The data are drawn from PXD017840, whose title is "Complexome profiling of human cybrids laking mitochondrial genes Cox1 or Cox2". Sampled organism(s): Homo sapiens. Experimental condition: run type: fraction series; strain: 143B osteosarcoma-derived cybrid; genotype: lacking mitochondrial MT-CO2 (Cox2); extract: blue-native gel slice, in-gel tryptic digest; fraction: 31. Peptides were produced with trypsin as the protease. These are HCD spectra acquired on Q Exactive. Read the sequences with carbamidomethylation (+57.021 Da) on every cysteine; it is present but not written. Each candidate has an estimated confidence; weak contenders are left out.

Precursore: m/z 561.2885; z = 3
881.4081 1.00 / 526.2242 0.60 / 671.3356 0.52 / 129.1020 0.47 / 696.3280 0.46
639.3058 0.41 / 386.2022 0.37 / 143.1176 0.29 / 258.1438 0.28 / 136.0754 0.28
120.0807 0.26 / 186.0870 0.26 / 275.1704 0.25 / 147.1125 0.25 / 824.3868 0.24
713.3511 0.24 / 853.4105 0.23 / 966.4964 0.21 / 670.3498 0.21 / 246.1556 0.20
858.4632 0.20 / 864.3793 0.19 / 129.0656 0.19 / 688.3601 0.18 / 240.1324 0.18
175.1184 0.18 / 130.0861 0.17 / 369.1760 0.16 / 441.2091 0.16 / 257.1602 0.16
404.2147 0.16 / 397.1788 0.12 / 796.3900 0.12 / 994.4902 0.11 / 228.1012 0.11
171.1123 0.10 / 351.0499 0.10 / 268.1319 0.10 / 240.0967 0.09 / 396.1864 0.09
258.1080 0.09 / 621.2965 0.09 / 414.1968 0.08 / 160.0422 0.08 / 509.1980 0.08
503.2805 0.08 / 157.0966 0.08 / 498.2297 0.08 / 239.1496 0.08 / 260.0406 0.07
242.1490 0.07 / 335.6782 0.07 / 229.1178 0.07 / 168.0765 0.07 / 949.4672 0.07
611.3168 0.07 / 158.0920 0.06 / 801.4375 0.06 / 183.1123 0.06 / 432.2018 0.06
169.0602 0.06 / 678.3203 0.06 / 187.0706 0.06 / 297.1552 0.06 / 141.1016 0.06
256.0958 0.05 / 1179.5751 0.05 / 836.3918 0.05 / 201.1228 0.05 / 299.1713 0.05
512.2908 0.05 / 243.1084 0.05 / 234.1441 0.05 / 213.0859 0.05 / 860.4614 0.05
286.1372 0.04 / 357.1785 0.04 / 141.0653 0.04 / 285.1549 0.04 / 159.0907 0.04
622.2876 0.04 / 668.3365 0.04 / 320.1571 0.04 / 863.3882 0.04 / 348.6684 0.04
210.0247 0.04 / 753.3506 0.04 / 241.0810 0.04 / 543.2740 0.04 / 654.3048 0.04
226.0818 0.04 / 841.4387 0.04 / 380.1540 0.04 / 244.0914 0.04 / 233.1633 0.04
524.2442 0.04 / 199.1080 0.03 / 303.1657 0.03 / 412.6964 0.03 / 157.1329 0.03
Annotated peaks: 147.11: y1+ +K | 275.17: y2+ +Q | 404.21: y3+ +E | 503.28: y4+ +V | 688.36: y6+ +QG | 801.44: y7+ +L | 858.46: y8+ +G | 397.18: b3+ +(pyro)-QRE | 526.22: b4+ +E | 639.31: b5+ +L | 320.16: b5++ | 696.33: b6+ +G | 348.67: b6++ | 824.39: b7+ +Q | 412.70: b7++ | 881.41: b8+ +G | 441.21: b8++ | 994.49: b9+ +L | 1179.58: b11+ +QG | 129.10: y1-H2O+ | 130.09: y1-NH3+ | 257.16: y2-H2O+ | 258.14: y2-NH3+ | 386.20: y3-H2O+ | 543.27: y5-NH3+ | 670.35: y6-H2O+ | 671.34: y6-NH3+ | 335.68: y6-H2O++ | 841.44: y8-NH3+ | 380.15: b3-NH3+ | 509.20: b4-NH3+ | 621.30: b5-H2O+ | 622.29: b5-NH3+ | 678.32: b6-H2O+ | 864.38: b8-NH3+ | 432.20: b8-H2O++ | 498.23: a4+ | 611.32: a5+ | 668.34: a6+ | 796.39: a7+ | 853.41: a8+ | 966.50: a9+ | 143.12: internal-LG-CO | 157.10: internal-GV | 158.09: internal-GQ-CO | 171.11: internal-LG | 186.09: internal-GQ | 201.12: internal-VE-CO | 229.12: internal-VE | 240.10: internal-EQ-H2O | 242.15: internal-LQ | 243.11: internal-GQG | 258.11: internal-EQ | 285.15: internal-QGV | 286.14: internal-GVE | 299.17: internal-LGQ | 357.18: internal-VEQ | 414.20: internal-QGVE
Proposed sequence: (pyro)-QREELGQGLQGVEQK
Reliability: 99%
Theoretical neutral mass: 1680.8431 Da; Mass error: +0.3 ppm; Explained intensity: 73%; Bonds covered: 11 of 14; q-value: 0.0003; Species: Homo sapiens; Observed mass: 1680.844 Da; Order not fixed by the main ion series: Q1-E3, Q10-G11